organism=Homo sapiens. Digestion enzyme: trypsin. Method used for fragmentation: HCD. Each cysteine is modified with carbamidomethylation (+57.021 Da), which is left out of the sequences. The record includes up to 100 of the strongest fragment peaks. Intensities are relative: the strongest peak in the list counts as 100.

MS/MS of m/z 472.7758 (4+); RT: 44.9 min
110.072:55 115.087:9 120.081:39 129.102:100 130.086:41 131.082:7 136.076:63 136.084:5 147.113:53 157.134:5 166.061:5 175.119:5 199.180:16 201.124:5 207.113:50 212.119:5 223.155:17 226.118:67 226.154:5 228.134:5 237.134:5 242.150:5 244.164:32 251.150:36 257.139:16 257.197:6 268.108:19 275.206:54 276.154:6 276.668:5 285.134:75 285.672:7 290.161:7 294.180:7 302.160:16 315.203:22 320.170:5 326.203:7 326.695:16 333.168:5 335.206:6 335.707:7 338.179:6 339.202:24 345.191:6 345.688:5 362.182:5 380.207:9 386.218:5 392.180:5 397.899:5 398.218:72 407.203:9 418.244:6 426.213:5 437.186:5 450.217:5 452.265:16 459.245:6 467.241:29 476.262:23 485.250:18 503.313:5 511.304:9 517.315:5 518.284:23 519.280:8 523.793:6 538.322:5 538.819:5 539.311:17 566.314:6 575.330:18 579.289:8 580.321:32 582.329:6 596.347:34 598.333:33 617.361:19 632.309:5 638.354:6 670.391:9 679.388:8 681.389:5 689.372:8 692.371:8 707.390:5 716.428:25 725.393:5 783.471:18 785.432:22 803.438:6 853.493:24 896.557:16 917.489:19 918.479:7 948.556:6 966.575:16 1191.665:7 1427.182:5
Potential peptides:
  IFHLSVPQIHVNLDKK (prob. 99%)
Organism: Homo sapiens
Observed mass: 1887.074 Da
Ion assignments: 110.072 -> imm(H) | 120.081 -> imm(F) | 129.102 -> y(1)-18 | 130.086 -> y(1)-17 | 147.113 -> y(1) | 257.197 -> y(2)-18 | 275.206 -> y(2) | 320.170 -> int HLS-18 | 338.179 -> int HLS | 339.202 -> int PQI | 380.207 -> b(3)-18 | 397.899 -> y(10)^3 | 398.218 -> b(3) | 418.244 -> y(7)-18^2 | 476.262 -> int PQIH | 485.250 -> int FHLS | 503.313 -> y(4) | 511.304 -> b(4) | 538.819 -> y(9)-18^2 | 539.311 -> y(9)-17^2 | 575.330 -> int PQIHV | 580.321 -> b(5)-18 | 596.347 -> y(10)^2 | 598.333 -> b(5) | 617.361 -> y(5) | 679.388 -> b(6)-18 | 689.372 -> int PQIHVN | 716.428 -> y(6) | 853.493 -> y(7) | 948.556 -> y(8)-18 | 966.575 -> y(8) | 1191.665 -> y(10)